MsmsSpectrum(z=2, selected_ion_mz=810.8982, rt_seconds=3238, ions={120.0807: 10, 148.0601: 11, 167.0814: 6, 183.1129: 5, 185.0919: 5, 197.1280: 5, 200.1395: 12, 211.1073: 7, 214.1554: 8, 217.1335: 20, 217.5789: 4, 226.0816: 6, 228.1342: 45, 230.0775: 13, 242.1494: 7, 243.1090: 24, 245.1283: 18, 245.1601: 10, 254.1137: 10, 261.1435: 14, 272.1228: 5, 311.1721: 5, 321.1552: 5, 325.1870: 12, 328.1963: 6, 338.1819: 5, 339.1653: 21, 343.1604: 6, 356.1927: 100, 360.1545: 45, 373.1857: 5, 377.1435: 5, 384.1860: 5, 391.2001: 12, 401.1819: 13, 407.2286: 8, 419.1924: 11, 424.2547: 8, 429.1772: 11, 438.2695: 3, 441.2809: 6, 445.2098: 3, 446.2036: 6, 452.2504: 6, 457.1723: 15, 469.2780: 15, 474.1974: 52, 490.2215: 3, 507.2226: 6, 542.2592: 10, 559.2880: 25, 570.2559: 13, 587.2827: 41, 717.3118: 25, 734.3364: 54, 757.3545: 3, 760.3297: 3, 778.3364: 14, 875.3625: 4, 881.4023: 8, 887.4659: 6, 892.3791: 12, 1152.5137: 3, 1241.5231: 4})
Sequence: LNQLPSSFPFDNLE [very high, 99%]
Mods: none | Molecular formula: C74H109N17O24 | Theoretical neutral mass: 1619.7831 Da | Error: -0.8 ppm | Backbone bonds with an ion: 8 of 13 | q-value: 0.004 | Protein match: Chondroadherin (Chad, O55226) | Residues: 279-292 | Precursor neutral mass: 1619.782 Da | Termini: one end was not made by the enzyme
Annotation:
m/z 120.0807: imm F
m/z 148.0601: y1
m/z 167.0814: internal PS-H2O
m/z 185.0919: internal PS
m/z 200.1395: a2
m/z 211.1073: b2-NH3
m/z 214.1554: internal QL-CO
m/z 217.1335: internal FP-CO
m/z 228.1342: b2
m/z 230.0775: internal DN
m/z 242.1494: internal QL
m/z 243.1090: internal NQ
m/z 245.1283: internal FP
m/z 254.1137: internal PSS-H2O
m/z 261.1435: y2
m/z 272.1228: internal PSS
m/z 328.1963: a3
m/z 338.1819: b3-H2O
m/z 339.1653: b3-NH3
m/z 343.1604: internal DNL
m/z 356.1927: b3
m/z 360.1545: internal PFD
m/z 377.1435: internal FDN
m/z 419.1924: internal PSSF
m/z 441.2809: a4
m/z 452.2504: b4-NH3
m/z 469.2780: b4
m/z 474.1974: internal PFDN
m/z 490.2215: y4
m/z 507.2226: internal FPFD
m/z 587.2827: internal PFDNL
m/z 717.3118: y6-NH3
m/z 734.3364: y6
m/z 881.4023: y7
m/z 887.4659: b8
m/z 1152.5137: y10

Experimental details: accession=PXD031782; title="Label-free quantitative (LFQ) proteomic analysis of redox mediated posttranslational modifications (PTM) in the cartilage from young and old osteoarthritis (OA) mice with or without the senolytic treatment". Sample: Mus musculus. Recorded for this sample: strain: C57BL/6; material: knee joint cartilage; health: osteoarthritis (anterior cruciate ligament transection). Digestion was done with trypsin. MS/MS acquired on Q Exactive HF.